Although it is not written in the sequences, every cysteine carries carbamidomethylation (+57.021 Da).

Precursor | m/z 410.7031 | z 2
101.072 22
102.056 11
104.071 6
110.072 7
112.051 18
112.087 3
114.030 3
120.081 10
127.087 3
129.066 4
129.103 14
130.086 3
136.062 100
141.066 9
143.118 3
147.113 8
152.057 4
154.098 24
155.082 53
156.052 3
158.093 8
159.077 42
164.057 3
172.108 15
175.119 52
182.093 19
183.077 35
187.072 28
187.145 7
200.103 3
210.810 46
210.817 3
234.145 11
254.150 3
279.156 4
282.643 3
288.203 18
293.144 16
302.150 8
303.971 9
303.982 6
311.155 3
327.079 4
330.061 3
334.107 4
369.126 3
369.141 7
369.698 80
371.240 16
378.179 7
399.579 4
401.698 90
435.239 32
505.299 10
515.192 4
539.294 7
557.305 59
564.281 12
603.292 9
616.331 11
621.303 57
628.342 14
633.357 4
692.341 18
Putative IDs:
#1 QAGEM[Oxidation]IR (99%)
Mods: oxidation on M5; Formula: C32H57N11O12S; Calculated monoisotopic mass: 819.3909 Da; Error: +0.9 ppm; Share of listed intensity explained: 48%; Bond coverage: 6 of 6; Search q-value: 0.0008; From protein: Inositol monophosphatase 1 (Impa1, O55023); Position in protein: 18-24; Protein's organism: Mus musculus
Peak labels: a(1) (101.072) | immonium E (102.056) | immonium R-NH3 (112.087) | y(1)-NH3 (158.093) | a(2) (172.108) | y(1) (175.119) | b(2)-H2O (182.093) | b(2)-NH3 (183.077) | b(2) (200.103) | y(5)-CH4SO^2 (279.156) | y(4)^2 (282.643) | y(2) (288.203) | y(5)-H2O^2 (302.150) | y(5)^2 (311.155) | internal GEM[Oxidation] (334.107) | b(4)-NH3 (369.141) | y(3)-CH4SO (371.240) | precursor-H2O^2 (401.698) | y(3) (435.239) | b(5)-H2O (515.192) | y(5)-CH4SO (557.305) | y(4) (564.281) | y(5)-H2O (603.292) | y(5) (621.303) | y(6)-CH4SO (628.342) | y(6) (692.341)

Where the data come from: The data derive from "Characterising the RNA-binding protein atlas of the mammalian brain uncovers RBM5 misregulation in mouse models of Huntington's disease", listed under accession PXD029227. Organism of origin: Mus musculus. Brain hemispheres were dissociated to single cells, UV254-cross-linked or not, lysed in GndHCl and LysC-digested. Lysates were pre-cleared with empty beads (some samples), pulled down with oligo(dT), RNase-treated and trypsin-digested. Peptides were desalted on SCX/C18 StageTips and run by nanoLC-MS/MS on a Q Exactive HF with HCD DDA top12. Conditions of this sample: material: brain hemisphere dissociated cells; genotype: wild type (R6/2 littermate); treatment: UV cross-linked (254 nm); extract: oligo(dT) pull-down of RNA-bound peptides; method: Q Exactive HF, C18 nanoLC, DDA. Enzymatic digestion was performed using trypsin. Dissociation method: HCD.